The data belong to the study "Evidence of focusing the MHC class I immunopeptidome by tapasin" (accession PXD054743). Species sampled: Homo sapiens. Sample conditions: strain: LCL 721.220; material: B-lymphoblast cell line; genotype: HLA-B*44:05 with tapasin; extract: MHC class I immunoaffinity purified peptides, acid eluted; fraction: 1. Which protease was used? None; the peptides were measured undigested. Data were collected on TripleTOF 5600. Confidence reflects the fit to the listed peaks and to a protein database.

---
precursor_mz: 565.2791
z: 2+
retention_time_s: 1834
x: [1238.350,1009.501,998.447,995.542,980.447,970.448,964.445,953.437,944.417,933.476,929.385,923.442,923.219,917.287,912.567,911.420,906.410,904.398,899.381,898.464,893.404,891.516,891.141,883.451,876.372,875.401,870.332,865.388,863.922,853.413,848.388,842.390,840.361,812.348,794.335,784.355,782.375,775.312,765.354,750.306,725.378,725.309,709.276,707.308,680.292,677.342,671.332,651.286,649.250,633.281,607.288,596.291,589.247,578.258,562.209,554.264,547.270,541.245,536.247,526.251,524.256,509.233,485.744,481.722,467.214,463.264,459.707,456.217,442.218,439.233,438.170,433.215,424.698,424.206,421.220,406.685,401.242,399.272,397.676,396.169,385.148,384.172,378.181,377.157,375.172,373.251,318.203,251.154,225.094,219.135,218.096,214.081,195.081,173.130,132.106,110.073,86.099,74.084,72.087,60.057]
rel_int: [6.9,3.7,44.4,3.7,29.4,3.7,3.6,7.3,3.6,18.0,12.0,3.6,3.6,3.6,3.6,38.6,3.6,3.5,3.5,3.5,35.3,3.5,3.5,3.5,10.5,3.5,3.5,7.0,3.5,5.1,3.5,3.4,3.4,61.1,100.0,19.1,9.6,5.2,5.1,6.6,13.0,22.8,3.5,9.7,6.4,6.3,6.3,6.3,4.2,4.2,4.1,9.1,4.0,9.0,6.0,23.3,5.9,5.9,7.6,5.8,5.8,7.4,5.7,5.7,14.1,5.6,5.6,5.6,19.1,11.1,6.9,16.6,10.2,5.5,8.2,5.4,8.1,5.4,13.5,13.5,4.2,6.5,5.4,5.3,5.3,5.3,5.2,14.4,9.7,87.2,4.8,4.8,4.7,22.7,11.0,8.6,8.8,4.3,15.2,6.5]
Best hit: SEIHSGNSVSL
ID confidence: high, 98%
Modified residues: none | Formula: C46H76N14O19 | Error: +2.2 ppm | Explained intensity: 49% | Source protein: B-cell receptor CD22 (CD22, P20273) | Residues: 517-527 | Measured neutral mass: 1128.544 Da
Peak assignments: {"y2": 219.14, "y3": 318.20, "b5": 554.26, "b7": 725.31, "b8": 812.35, "b8++": 406.69, "b9": 911.42, "b9++": 456.22, "b10": 998.45, "y8-H2O": 782.38, "b5-H2O": 536.25, "b7-H2O": 707.31, "b8-H2O": 794.34, "b8-H2O++": 397.68, "b9-H2O": 893.40, "b10-H2O": 980.45, "a8": 784.36, "imm. L/I": 86.10, "imm. H": 110.07}